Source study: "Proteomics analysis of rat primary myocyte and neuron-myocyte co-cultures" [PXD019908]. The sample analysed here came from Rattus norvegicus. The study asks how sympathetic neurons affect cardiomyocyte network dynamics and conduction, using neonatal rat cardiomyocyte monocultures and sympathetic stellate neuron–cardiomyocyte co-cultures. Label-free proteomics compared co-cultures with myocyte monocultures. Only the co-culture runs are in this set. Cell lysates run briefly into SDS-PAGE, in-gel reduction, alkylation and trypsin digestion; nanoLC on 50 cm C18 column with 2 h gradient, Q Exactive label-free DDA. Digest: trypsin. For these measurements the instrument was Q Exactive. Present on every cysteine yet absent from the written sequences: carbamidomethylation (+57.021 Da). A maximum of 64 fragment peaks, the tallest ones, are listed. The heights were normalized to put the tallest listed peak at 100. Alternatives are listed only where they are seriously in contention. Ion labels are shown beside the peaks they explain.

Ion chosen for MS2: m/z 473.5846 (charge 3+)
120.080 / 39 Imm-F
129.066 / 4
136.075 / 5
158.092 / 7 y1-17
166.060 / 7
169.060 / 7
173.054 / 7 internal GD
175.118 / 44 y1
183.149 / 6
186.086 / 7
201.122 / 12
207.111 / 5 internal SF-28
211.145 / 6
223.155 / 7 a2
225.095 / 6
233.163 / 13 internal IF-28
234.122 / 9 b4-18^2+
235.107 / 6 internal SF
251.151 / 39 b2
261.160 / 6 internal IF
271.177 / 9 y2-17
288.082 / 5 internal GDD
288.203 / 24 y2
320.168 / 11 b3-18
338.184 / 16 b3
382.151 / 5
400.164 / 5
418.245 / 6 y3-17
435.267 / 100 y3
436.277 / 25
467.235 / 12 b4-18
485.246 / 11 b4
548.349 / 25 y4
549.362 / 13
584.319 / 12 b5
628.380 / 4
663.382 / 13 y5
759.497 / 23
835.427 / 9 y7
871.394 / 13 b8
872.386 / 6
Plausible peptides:
* LHSFVGDDIFLR (prob. 99%)
Modifications: none
Theoretical neutral mass: 1417.7354 Da
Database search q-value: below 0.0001
Protein's organism: Rattus norvegicus
Measured neutral mass: 1417.732 Da